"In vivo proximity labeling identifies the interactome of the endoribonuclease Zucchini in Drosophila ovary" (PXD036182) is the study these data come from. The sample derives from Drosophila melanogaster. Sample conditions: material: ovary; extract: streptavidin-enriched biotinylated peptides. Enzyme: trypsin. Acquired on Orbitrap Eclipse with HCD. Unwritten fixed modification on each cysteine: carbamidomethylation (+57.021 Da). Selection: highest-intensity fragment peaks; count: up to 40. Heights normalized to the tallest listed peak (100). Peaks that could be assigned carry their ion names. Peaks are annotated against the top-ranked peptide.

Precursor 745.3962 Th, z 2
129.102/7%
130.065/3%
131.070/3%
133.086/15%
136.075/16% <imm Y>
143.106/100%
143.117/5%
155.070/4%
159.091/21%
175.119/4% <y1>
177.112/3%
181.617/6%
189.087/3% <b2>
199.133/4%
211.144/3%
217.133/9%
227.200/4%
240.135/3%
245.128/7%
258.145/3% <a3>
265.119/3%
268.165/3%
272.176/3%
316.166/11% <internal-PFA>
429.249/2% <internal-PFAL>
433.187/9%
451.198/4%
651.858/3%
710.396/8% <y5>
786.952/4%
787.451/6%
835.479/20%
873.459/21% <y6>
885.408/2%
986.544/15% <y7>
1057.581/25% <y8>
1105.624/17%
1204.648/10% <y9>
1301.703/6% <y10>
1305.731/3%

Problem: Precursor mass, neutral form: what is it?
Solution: The value is 1488.778 Da, the product of (m/z − 1.00728) and 2.

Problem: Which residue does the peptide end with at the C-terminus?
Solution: Arginine (R).

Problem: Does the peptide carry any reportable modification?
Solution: The answer is no.

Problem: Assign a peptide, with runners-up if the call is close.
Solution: TSPFALYQFFLR (near certain)

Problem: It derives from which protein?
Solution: Tyrosine--tRNA ligase, mitochondrial (TyrRS-m, Q9W107), residues 286 to 297.

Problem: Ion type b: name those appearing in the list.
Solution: b2.